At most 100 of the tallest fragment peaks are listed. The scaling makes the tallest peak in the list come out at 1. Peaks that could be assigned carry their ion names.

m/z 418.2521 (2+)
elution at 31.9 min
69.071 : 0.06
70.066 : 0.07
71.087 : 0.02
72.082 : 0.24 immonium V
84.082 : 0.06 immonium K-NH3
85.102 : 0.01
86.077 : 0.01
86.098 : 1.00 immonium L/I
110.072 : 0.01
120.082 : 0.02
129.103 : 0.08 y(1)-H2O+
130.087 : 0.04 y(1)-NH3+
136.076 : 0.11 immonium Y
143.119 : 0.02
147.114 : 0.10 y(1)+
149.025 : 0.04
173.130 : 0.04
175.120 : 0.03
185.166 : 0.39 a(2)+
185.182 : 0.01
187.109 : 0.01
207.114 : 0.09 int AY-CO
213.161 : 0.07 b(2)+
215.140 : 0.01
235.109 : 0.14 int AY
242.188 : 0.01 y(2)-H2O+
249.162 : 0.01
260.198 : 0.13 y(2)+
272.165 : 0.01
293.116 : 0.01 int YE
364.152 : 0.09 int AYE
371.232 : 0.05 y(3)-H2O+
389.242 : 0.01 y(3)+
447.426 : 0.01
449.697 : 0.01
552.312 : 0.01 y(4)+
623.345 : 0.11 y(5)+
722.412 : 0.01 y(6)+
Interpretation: IVAYELK (almost certain, 99%)
Chemical formula: C40H66N8O11; Precursor error: +5.4 ppm; Backbone bonds with an ion: 6 of 6; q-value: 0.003; From protein: Transcription initiation factor TFIID subunit 2 (TAF2, Q6P1X5); Position in protein: 402-408; Organism: Homo sapiens; Precursor neutral mass: 834.490 Da; Residues the ladder does not order: none

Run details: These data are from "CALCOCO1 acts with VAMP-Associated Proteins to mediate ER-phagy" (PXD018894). In terms of species, the sample is from Homo sapiens. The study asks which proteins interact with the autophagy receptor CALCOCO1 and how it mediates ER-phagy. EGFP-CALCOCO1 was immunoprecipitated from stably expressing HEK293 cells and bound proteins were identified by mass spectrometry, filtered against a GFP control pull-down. Conditions of this sample: strain: Flp-In T-REx HEK293; material: cell lysate; genotype: stable expression of EGFP-CALCOCO1; treatment: bait: EGFP-CALCOCO1; extract: GFP immunoprecipitate. Digest: trypsin. Spectra were recorded on Q Exactive using HCD fragmentation.